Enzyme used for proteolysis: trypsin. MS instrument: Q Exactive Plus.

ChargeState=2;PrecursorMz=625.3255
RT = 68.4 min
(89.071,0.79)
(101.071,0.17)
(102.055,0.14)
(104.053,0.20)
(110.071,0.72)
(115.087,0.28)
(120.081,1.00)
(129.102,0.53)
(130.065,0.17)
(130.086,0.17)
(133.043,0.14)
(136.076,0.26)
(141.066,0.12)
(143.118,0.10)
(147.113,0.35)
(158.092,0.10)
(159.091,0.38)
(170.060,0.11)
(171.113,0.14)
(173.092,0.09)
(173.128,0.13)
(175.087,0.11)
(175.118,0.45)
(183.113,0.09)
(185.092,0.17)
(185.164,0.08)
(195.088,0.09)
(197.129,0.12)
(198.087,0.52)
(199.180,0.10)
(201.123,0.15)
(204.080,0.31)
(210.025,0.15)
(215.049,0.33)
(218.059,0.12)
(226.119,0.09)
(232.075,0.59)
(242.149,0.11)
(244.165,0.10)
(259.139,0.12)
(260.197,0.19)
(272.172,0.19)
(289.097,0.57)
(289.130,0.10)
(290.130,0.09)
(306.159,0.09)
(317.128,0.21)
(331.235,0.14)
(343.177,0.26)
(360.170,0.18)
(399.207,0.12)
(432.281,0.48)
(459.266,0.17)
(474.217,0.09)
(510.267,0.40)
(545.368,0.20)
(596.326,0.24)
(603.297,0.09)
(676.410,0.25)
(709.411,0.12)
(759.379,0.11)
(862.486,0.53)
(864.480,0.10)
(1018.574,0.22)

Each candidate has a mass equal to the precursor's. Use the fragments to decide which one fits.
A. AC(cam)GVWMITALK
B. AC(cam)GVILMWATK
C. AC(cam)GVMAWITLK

A, which is AC(cam)GVWMITALK. b and y ion matches: 10 for A, 5 for B and 6 for C.

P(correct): 99%
Fragment matches: 104.053 is imm. M | 129.102 is y1-18 | 130.086 is y1-17 | 133.043 is imm. C(cam) | 147.113 is y1 | 159.091 is imm. W | 204.080 is a2 | 232.075 is b2 | 260.197 is y2 | 289.097 is b3 | 317.128 is int. C(cam)GV | 331.235 is y3 | 343.177 is int. GVW | 432.281 is y4 | 474.217 is int. GVWM | 545.368 is y5 | 676.410 is y6 | 862.486 is y7 | 1018.574 is y9